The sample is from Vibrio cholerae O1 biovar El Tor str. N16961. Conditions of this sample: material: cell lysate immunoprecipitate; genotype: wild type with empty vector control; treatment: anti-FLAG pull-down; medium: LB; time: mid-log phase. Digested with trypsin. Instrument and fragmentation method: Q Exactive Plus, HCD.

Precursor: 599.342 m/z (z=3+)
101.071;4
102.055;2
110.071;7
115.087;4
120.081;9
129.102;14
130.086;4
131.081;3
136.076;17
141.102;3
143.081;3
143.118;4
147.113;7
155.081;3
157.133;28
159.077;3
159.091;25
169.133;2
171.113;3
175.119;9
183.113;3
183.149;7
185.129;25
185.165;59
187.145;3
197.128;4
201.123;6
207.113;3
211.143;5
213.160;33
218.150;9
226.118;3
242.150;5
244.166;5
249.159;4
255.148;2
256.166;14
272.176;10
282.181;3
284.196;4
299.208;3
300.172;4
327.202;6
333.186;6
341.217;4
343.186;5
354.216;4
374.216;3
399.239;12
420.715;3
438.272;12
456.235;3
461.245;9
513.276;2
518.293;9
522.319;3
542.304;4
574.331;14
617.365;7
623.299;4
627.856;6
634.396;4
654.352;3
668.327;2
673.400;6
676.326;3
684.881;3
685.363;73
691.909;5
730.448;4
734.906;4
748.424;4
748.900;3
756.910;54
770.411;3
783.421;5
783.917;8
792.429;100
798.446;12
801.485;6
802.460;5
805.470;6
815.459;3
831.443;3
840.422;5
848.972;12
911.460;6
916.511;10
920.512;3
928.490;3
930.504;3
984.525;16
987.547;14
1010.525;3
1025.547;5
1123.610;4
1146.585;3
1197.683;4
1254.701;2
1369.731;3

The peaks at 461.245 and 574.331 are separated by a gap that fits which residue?
The match is leucine or isoleucine (L/I): gap 113.086, residue mass 113.084.

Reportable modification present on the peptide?
No modification to report.

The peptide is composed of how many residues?
16 residues in total.

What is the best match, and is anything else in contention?
VIAPLRSEQEVLQASR (prob. 0.99)

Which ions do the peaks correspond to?
- y14++, 792.43
- a2+, 185.17
- y13++, 756.91
- b2+, 213.16
- y5+, 574.33
- y15++, 848.97
- y1+, 175.12
- y4+, 461.25
- y14-NH3++, 783.92
- y3+, 333.19
- y6+, 673.40
- y14-H2O++, 783.42
- b10+, 1123.61
- immonium Q, 101.07
- b3+, 284.20
- internal VLQ, 341.22
- y10+, 1146.59
- y8+, 930.50
- internal IAP, 282.18
- immonium E, 102.06

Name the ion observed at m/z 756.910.
Identity of m/z 756.910: y13++ - the last 13 residues (PLRSEQEVLQASR), charge 2+.

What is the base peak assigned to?
At m/z 792.429: y14++, corresponding to the last 14 residues (APLRSEQEVLQASR), charge 2+.